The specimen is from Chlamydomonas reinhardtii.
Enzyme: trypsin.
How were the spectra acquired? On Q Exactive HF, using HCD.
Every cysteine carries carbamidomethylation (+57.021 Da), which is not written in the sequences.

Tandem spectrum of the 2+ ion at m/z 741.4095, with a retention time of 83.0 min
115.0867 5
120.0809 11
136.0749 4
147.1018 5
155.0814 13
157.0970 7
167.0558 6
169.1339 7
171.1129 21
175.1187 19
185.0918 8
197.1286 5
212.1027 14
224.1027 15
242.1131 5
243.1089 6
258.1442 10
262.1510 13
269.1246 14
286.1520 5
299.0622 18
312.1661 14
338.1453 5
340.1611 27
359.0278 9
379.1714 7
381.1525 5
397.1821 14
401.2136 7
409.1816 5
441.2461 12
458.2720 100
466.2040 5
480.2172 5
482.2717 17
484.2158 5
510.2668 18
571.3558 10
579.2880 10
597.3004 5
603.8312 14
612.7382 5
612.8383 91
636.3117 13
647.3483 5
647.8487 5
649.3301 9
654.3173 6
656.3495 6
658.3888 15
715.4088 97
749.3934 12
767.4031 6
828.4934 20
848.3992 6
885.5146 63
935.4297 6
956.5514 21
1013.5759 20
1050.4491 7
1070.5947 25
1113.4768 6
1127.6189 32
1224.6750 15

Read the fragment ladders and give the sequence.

The precursor ion (m/z 741.4095, charge 2+) has a neutral mass of 1480.804 Da.

y series read C-terminus first; origin at water plus a proton (19.018):
y1 175.1187: +156.1009 = R
y2 262.1510: +87.0323 = S
y4 458.2720: +196.1210 = possibly P + V
y5 571.3558: +113.0838 = L/I
y6 658.3888: +87.0330 = S
y7 715.4088: +57.0200 = G
y8 828.4934: +113.0846 = L/I
y9 885.5146: +57.0212 = G
y10 956.5514: +71.0368 = A
y11 1013.5759: +57.0245 = G
y12 1070.5947: +57.0188 = G
y13 1127.6189: +57.0242 = G
y14 1224.6750: +97.0561 = P
Taking the last y ion from MH+ leaves 257.14 = possibly E + K, or R + T

The b series goes from the N-terminus, and its starting value is a proton (1.007):
b2 171.1129: +170.1056 = possibly A + V, or G + L/I
b3 258.1442: +87.0313 = S
b? 597.3004: +339.1562 = a gap of unknown composition
b? 654.3173: +57.0169 = G
b? 767.4031: +113.0858 = L/I

Putting the steps together: [170.1056 Da]SPGGGAGLGSL[196.1210 Da]SR. This is not a full sequence. L = Leu or Ile.

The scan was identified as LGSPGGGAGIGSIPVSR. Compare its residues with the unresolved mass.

170.1056 Da is LG, whose residues add up to 170.106.
196.1210 Da is PV, whose residues add up to 196.121.
Whole peptide: calculated 1480.800 Da, measured 1480.804.

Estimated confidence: 0.99
Peak assignments: 175.1187 y1, 262.1510 y2, 458.2720 y4, 571.3558 y5, 658.3888 y6, 715.4088 y7, 828.4934 y8, 885.5146 y9, 956.5514 y10, 1013.5759 y11, 1070.5947 y12, 1127.6189 y13, 1224.6750 y14, 612.8383 y14(2+), 656.3495 y15(2+), 171.1129 b2, 258.1442 b3, 597.3004 b8, 654.3173 b9, 767.4031 b10, 441.2461 y4-NH3, 603.8312 y14-H2O(2+), 647.3483 y15-H2O(2+), 579.2880 b8-H2O, 636.3117 b9-H2O, 749.3934 b10-H2O, 155.0814 PG internal, 157.0970 SP-CO internal, 169.1339 PV-CO internal, 185.0918 SP internal, 197.1286 PV internal, 212.1027 PGG internal, 224.1027 GSP-H2O internal, 242.1131 GSP internal, 243.1089 GGGA internal, 269.1246 PGGG internal, 340.1611 PGGGA internal, 397.1821 PGGGAG internal, 647.8487 y15-H2O(2+) M+1